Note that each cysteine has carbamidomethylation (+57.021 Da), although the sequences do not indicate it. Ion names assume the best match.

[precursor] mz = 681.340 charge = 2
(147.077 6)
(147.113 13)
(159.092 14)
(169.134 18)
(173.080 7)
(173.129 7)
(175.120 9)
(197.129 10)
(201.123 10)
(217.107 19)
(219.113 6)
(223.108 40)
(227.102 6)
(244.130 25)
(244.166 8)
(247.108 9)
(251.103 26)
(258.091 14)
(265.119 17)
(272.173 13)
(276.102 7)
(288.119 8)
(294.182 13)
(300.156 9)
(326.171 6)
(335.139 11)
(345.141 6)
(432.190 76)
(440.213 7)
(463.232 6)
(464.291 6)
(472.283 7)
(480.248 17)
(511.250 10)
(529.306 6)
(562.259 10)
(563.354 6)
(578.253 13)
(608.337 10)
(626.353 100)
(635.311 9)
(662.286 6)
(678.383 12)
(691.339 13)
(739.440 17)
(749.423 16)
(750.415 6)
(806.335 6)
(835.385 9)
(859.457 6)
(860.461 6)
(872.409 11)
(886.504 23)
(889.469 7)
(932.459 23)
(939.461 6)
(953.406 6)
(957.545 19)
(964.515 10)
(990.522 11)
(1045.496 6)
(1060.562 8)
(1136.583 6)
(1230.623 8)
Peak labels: y1 +K at 147.113, y4 +PID at 472.283, y5 +G at 529.306, y6 +P at 626.353, y7 +L at 739.440, y8 +F at 886.504, y9 +A at 957.545, b3 +MGS at 276.102, y2-18 at 244.130, y6-18 at 608.337, b3-18 at 258.091, b9-18 at 872.409, internal SEA at 288.119, internal PID at 326.171, internal GSEA at 345.141, internal PGPID at 480.248
Candidate peptides:
1) MGSEAFLPGPIDK: firm, 99%
Modified residues: none
Monoisotopic mass: 1360.6697 Da
Explained intensity: 34%
Backbone bonds with an ion: 8 of 12
From protein: Ysc84 actin-binding domain-containing protein (SMACR_08560, A0A8S9A4L9)
Protein's organism: Sordaria macrospora
Residues the ladder does not order: M1-S3, P10-D12

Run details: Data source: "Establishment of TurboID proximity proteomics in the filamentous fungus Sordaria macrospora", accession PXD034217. Sample source (organism): Sordaria macrospora. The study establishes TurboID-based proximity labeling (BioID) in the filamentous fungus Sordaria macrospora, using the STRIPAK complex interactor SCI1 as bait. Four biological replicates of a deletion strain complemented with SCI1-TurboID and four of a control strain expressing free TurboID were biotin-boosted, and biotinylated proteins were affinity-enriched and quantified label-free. Conditions of this sample: material: mycelium; medium: Sordaria Westergaard's medium with 50 nM biotin and 40 mg/L arginine; time: 4 days growth; treatment: biotin boost 10 µM, 30 min; extract: biotin affinity purification (Strep-Tactin). The proteins had been digested by trypsin. Acquired on Q Exactive HF. These are deconvoluted peaks, so an ion of higher charge, the precursor included, can appear at its 1+ m/z.